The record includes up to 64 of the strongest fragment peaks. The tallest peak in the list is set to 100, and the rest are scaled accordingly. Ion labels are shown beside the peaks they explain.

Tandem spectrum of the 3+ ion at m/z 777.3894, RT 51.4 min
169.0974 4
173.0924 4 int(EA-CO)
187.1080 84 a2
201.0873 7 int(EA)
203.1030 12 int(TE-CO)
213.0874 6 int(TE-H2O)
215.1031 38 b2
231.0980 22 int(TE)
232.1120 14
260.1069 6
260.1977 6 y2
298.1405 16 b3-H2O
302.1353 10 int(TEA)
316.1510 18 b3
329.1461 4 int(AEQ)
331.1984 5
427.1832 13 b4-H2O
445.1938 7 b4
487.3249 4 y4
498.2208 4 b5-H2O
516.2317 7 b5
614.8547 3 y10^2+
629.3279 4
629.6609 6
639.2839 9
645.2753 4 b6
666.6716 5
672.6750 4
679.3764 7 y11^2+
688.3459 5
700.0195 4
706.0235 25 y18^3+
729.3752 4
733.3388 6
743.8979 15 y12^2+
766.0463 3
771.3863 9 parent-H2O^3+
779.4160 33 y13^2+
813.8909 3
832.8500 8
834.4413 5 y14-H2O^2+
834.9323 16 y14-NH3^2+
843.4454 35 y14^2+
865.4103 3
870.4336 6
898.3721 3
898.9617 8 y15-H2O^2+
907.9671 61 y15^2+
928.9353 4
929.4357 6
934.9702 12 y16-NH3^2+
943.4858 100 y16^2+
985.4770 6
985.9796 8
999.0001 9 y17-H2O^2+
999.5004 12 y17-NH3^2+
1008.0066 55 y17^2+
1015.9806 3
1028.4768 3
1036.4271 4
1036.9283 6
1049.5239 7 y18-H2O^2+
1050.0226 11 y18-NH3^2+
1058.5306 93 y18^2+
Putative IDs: {"DVTEAEQAEEQAKREEQVIK": "confident"}
Mods: none
Chemical formula: C96H160N28O39
Calculated monoisotopic mass: 2329.1397 Da
Matched intensity: 84%
Bonds covered: 11 of 19
Measured neutral mass: 2329.146 Da
Stretches of unproven order: D1-V2, Q11-E16, Q17-V18, I19-K20

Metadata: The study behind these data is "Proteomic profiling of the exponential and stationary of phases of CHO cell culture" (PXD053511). The sample analysed here came from Cricetulus griseus. Cells treated briefly with cycloheximide, pelleted, RIPA lysis with sonication, semi-automated SP3 tryptic digestion; nano-LC C18 (50 cm PepMap) 140 min gradient, Orbitrap Eclipse positive-mode DDA with HCD, Orbitrap MS2. Sample conditions: strain: CHO-K1GS (non-antibody producing); material: cell pellet; medium: CD FortiCHO with 4 mM L-glutamine; treatment: cycloheximide before harvest; dose: 100 µg/ml for 5 min; time: 96 h (exponential phase). Peptides were produced with trypsin as the protease. Spectra were recorded on Orbitrap Eclipse using HCD fragmentation.